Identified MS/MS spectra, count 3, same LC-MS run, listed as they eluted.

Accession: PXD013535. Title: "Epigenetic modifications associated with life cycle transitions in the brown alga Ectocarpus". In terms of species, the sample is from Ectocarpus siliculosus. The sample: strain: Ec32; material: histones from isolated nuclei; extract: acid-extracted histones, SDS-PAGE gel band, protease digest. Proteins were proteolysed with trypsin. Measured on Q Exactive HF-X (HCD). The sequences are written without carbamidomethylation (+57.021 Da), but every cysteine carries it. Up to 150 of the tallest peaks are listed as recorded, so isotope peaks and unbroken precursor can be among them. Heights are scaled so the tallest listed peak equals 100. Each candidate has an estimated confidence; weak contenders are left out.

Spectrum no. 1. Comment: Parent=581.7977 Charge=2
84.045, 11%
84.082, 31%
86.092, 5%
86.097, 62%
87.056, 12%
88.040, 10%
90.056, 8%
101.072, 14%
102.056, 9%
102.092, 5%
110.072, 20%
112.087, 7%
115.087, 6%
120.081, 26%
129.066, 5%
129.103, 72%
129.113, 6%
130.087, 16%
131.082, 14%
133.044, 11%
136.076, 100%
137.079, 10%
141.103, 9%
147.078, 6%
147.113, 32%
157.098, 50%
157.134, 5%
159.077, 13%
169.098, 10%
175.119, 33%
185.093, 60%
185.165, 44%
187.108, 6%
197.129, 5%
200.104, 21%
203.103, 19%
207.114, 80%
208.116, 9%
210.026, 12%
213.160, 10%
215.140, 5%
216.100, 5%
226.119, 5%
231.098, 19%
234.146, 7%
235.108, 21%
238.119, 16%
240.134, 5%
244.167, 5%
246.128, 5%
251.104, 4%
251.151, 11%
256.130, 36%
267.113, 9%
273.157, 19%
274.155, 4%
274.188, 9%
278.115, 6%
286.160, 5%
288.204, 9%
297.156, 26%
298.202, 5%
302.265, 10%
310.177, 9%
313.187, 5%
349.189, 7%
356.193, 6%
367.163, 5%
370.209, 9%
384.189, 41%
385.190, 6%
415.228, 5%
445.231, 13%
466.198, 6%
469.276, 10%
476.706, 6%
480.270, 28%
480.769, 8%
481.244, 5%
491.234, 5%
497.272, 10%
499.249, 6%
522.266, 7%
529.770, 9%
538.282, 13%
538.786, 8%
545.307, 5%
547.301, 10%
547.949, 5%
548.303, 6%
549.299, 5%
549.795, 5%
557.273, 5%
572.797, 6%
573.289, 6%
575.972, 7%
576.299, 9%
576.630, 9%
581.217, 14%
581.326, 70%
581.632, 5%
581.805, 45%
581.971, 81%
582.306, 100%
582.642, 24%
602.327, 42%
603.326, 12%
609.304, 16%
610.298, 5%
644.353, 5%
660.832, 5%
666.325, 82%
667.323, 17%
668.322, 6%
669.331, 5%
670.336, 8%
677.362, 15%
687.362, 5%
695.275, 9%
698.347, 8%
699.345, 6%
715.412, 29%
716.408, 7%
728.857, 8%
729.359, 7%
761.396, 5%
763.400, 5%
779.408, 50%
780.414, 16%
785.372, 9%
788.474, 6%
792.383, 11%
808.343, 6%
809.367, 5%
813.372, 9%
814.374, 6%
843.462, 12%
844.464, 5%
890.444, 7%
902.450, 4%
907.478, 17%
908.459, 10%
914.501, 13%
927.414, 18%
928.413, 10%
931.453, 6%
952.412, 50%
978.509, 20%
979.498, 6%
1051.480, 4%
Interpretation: SPAQLGSTM(ox)VR
How sure: very strong, 99%
Runners-up: none found
Cleavages seen: 9 of 10
Protein: Succinate--CoA ligase [ADP-forming] subunit alpha, mitochondrial (SUCA, D7FJ40)
Ions assigned:
84.045  immonium Q-NH3
86.097  immonium L/I
101.072  immonium Q
112.087  immonium R-NH3
129.113  immonium R
157.098  a2
175.119  y1
185.093  b2
238.119  b3-H2O
256.130  b3
274.188  y2
297.156  internal-PAQ
313.187  internal-AQL
356.193  a4
367.163  b4-NH3
370.209  internal-AQLG
384.189  b4
385.190  b4 isotope
445.231  y8-H2O++
469.276  a5
481.244  y9-NH3++
497.272  b5
522.266  y4
529.770  y10-NH3++
538.282  y10++
538.786  y10++ isotope
545.307  y5-CH4SO
572.797  p-H2O++
573.289  p-NH3++
602.327  y6-CH4SO
603.326  y6-CH4SO isotope
609.304  y5
666.325  y6
667.323  y6 isotope
668.322  y6 2nd isotope
669.331  y6 3rd isotope
715.412  y7-CH4SO
761.396  y7-H2O
779.408  y7
780.414  y7 isotope
890.444  y8-NH3
978.509  y9
Probable co-eluting peptide: IVCDNTLSSR, charge 2, m/z 582.79; its peaks: b2 213.160, y6 677.362, y7 792.383, y8 952.412, y9 1051.480

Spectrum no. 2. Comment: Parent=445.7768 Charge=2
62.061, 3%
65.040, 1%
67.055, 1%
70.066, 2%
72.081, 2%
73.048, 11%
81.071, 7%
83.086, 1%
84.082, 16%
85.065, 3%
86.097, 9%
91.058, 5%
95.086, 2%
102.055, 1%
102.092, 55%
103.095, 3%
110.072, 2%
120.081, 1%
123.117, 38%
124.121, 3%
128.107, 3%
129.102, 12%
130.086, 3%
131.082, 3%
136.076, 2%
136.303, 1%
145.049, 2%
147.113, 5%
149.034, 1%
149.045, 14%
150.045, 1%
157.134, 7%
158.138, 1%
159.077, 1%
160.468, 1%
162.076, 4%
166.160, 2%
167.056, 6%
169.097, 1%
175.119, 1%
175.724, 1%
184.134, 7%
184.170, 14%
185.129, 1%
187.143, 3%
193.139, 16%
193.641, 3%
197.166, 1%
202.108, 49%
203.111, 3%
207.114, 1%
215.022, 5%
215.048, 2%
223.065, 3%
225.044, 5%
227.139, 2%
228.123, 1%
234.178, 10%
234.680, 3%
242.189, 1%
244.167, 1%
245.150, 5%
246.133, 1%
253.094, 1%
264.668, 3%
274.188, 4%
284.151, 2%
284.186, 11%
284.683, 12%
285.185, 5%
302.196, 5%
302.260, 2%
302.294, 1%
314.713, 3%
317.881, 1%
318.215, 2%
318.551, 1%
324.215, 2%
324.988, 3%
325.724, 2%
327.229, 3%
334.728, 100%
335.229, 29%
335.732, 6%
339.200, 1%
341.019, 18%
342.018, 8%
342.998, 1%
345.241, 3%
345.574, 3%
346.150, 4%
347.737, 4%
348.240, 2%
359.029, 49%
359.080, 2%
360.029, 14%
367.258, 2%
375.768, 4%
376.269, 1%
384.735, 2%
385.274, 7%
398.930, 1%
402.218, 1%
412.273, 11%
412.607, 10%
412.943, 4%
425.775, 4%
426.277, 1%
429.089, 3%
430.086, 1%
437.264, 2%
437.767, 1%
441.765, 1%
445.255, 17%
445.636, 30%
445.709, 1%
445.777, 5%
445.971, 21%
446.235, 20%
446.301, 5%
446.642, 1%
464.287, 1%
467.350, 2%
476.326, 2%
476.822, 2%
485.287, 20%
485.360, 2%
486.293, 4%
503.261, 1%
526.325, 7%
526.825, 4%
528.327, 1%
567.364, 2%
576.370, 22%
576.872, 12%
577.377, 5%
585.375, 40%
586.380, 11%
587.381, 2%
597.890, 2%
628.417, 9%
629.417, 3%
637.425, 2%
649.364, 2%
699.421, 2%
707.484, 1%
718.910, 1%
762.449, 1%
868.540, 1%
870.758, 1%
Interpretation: KLNAFGLK
How sure: strong, 85%
Runners-up: another sequence or form (very weak, 15%)
Cleavages seen: 4 of 7
Protein: Ubiquinol cytochrome c reductase subunit QCR7 (QCR, D8LK78)
Ions assigned:
84.082  immonium K-NH3
86.097  immonium L/I
120.081  immonium F
129.102  y1-H2O
130.086  y1-NH3
147.113  y1
242.189  b2
339.200  b3-NH3
437.264  p-NH3++
437.767  p-NH3++ isotope
445.777  p++
464.287  y4
649.364  y6
762.449  y7

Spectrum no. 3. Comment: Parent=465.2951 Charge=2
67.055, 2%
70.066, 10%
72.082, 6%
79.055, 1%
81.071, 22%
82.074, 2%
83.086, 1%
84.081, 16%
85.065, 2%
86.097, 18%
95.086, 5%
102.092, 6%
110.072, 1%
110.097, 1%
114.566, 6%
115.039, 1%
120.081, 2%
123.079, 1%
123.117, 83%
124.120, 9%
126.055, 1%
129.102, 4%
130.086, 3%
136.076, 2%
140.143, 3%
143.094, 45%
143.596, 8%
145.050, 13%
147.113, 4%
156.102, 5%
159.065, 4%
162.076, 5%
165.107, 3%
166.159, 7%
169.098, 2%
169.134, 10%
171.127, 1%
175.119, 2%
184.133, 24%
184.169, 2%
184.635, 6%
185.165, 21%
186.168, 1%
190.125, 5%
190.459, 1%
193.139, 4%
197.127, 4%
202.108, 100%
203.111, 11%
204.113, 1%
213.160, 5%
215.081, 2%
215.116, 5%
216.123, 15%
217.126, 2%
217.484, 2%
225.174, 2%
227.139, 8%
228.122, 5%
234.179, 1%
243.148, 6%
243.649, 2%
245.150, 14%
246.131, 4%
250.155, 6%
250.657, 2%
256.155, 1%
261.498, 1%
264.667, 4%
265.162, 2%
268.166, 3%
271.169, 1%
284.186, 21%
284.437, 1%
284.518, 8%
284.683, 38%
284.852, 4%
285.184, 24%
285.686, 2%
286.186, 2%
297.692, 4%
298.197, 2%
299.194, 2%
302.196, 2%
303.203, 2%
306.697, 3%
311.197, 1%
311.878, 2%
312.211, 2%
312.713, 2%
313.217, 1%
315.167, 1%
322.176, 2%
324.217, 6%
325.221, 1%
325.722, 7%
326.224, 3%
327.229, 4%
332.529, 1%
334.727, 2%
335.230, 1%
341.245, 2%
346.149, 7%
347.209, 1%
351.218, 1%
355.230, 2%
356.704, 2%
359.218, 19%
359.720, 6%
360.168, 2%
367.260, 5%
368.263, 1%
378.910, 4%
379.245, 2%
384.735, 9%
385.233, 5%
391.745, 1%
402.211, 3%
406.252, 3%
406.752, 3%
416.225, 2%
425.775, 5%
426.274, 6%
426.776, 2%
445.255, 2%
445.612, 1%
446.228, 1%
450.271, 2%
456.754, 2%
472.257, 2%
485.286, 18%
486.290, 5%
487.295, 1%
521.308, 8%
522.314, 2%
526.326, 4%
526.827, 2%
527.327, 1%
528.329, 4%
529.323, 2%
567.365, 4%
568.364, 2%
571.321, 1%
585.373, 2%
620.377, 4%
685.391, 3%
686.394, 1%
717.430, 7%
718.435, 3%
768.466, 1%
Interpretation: LVPVAFGVK
How sure: strong, 90%
Runners-up: none found
Cleavages seen: 6 of 8
Ions assigned:
70.066  immonium P
72.082  immonium V
84.081  immonium K-NH3
86.097  immonium L/I
120.081  immonium F
129.102  y1-H2O
130.086  y1-NH3
147.113  y1
185.165  a2
186.168  a2 isotope
213.160  b2
303.203  y3
359.218  y7++
359.720  y7++ isotope
450.271  y4
521.308  y5
522.314  y5 isotope
620.377  y6
717.430  y7
718.435  y7 isotope